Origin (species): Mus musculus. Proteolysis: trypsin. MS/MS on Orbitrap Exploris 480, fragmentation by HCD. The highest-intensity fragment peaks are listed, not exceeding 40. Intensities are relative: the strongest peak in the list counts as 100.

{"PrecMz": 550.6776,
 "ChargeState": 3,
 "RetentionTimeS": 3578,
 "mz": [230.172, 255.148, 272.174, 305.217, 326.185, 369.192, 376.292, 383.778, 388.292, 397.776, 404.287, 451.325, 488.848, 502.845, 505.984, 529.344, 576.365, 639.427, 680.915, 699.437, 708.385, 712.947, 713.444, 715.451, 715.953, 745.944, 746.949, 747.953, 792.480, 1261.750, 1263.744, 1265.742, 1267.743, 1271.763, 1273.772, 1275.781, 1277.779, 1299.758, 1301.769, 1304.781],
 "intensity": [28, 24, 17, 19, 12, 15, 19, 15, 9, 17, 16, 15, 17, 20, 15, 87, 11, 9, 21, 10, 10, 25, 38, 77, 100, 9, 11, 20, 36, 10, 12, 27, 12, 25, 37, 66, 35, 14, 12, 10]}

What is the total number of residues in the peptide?
9 residues long.

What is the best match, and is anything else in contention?
(+304.21)-GK(+304.21)PLM(+15.99)LNPR, probability 0.98

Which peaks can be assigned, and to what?
y2-NH3 255.148
y2 272.174
whole tag 305.217
y3-NH3 369.192
b2²⁺ 397.776
b4²⁺ 502.845
b5²⁺ 576.365
b7-H2O²⁺ 680.915
y8-NH3 1271.763

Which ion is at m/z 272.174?
That's y2 at m/z 272.174, in other words the last 2 residues (PR), charge 1+.